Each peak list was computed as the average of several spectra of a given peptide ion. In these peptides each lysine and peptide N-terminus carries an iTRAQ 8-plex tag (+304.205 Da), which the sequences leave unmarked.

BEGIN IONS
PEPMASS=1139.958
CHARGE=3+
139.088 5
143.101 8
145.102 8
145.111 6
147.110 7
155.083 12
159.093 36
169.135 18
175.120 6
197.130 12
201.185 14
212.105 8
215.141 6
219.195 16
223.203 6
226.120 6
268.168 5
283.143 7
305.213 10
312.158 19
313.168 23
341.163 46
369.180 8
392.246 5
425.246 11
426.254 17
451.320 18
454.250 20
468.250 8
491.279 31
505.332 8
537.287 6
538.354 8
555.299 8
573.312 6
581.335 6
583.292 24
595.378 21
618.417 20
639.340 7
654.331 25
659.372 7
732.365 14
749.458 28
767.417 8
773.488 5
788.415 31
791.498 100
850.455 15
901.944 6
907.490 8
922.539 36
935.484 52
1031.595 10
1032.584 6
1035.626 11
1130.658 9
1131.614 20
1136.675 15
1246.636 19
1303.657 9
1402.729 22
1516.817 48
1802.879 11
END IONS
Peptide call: GEPAEFPVN[Deamidated]GVIPGWIEALTLMPVGSK
Confidence: 0.99
Modifications: deamidation on N9
Chemical formula: C144[13C]14H249N35[15N]2O44S
Calculated mass: 3416.8515 Da
Explained intensity: 65%
Cleavages seen: 15 of 26
Protein: FKBP-type 22 kDa peptidyl-prolyl cis-trans isomerase (fklB, P0A9L3)
Species: Escherichia coli
Peak assignments: [(451.32, "y(1)+"), (538.35, "y(2)+"), (595.38, "y(3)+"), (791.50, "y(5)+"), (922.54, "y(6)+"), (1035.63, "y(7)+"), (1136.68, "y(8)+"), (491.28, "b(2)+"), (659.37, "b(4)+"), (788.42, "b(5)+"), (935.48, "b(6)+"), (1131.61, "b(8)+"), (1246.64, "b(9)+"), (1303.66, "b(10)+"), (1402.73, "b(11)+"), (773.49, "y(5)-H2O+"), (907.49, "a(6)+"), (155.08, "int PG"), (169.14, "int PV-CO"), (197.13, "int PV"), (215.14, "int LT"), (268.17, "int IPG"), (312.16, "int PVN[Deamidated]"), (341.16, "int PGW"), (369.18, "int PVN[Deamidated]G"), (454.25, "int IPGW"), (468.25, "int PVN[Deamidated]GV"), (581.34, "int PVN[Deamidated]GVI"), (583.29, "int PGWIE"), (654.33, "int PGWIEA"), (159.09, "W immonium"), (305.21, "tag ion")]

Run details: Sample: Escherichia coli. Fragmentation mode: HCD.